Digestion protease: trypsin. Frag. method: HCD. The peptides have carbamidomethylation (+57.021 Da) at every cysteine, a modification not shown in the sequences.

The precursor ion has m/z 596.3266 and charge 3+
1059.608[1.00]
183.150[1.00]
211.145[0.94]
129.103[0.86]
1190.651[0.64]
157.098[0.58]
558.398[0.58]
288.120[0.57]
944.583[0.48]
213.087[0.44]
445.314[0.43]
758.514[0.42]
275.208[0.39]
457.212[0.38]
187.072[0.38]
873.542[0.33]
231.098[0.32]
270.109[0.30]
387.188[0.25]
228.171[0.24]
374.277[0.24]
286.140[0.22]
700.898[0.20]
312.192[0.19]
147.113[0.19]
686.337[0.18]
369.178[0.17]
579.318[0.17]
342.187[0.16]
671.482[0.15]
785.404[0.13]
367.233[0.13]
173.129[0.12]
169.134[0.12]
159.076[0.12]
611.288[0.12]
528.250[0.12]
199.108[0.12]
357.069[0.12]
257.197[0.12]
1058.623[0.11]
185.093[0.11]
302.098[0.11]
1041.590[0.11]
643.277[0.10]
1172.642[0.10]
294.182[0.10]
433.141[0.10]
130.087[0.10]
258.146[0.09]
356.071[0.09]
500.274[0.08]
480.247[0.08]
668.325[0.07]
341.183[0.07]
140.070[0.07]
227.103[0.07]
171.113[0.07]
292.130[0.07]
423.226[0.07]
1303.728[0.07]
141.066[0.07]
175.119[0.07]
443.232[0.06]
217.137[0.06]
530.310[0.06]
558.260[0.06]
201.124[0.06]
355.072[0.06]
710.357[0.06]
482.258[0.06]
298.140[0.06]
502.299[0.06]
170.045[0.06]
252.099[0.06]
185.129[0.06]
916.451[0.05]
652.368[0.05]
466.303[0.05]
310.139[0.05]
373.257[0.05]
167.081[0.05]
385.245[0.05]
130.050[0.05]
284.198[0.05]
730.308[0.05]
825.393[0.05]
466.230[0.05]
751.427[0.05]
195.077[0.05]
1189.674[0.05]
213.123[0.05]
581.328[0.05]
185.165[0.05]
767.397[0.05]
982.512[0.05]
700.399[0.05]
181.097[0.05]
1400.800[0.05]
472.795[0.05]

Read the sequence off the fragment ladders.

Precursor at m/z 596.3266 and 3+, hence neutral mass 1785.958 Da.

y ladder from the C-terminus, baseline water + proton = 19.018:
y1 147.113: +128.095 = K
y2 275.208: +128.095 = K
y3 374.277: +99.069 = V
y4 445.314: +71.037 = A
y5 558.398: +113.084 = L/I
y6 671.482: +113.084 = L/I
y7 758.514: +87.032 = S
y8 873.542: +115.028 = D
y9 944.583: +71.041 = A
y10 1059.608: +115.025 = a gap consistent with D
y11 1190.651: +131.043 = M
y12 1303.728: +113.077 = L/I
y13 1400.800: +97.072 = P
Interval from the last y ion to the full peptide (MH+): 386.17 = a gap, not read here

b ladder from the N-terminus, baseline proton = 1.007:
b ion 157.098: +156.091 = a gap (could be R, or G + V, in either order)
b ion 286.140: +129.042 = E
b ion 387.188: +101.048 = T

Result: <gap 156.091>ETPLM<gap 115.025>ADSLLAVKK, incomplete where a mass is shown. Any L could be I.

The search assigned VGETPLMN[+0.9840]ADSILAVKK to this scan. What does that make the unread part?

156.091: VG, 156.090 by calculation
115.025: N[+0.9840], 115.027 by calculation
The peptide's calculated mass is 1785.955 Da.

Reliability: 0.99
Identified fragments:
129.103  a2
130.087  y1-NH3
147.113  y1
157.098  b2
159.076  internal GE-CO
171.113  internal AV
173.129  internal SI-CO
181.097  internal TP-H2O
183.150  internal PL-CO
185.129  internal LA
187.072  internal GE
199.108  internal TP
201.124  internal SI
211.145  internal PL
213.087  internal ET-H2O
228.171  internal VK
231.098  internal ET
257.197  y2-H2O
258.146  a3
270.109  internal GET-H2O
275.208  y2
284.198  internal LAV
286.140  b3
288.120  internal GET
294.182  internal TPL-H2O
302.098  internal N[+0.9840]AD
312.192  internal TPL
342.187  internal PLM
369.178  b4-H2O
374.277  y3
385.245  internal SILA
387.188  b4
433.141  internal MN[+0.9840]AD
443.232  internal TPLM
445.314  y4
457.212  internal PLMN[+0.9840]
466.230  b5-H2O
472.795  y9 2+
528.250  internal PLMN[+0.9840]A
530.310  y10 2+
558.398  y5
579.318  b6-H2O
643.277  internal PLMN[+0.9840]AD
652.368  y12 2+
671.482  y6
700.898  y13 2+
710.357  b7-H2O
751.427  y14 2+
758.514  y7
825.393  b8-H2O
873.542  y8
944.583  y9
1041.590  y10-H2O
1059.608  y10
1172.642  y11-H2O
1190.651  y11
1303.728  y12
1400.800  y13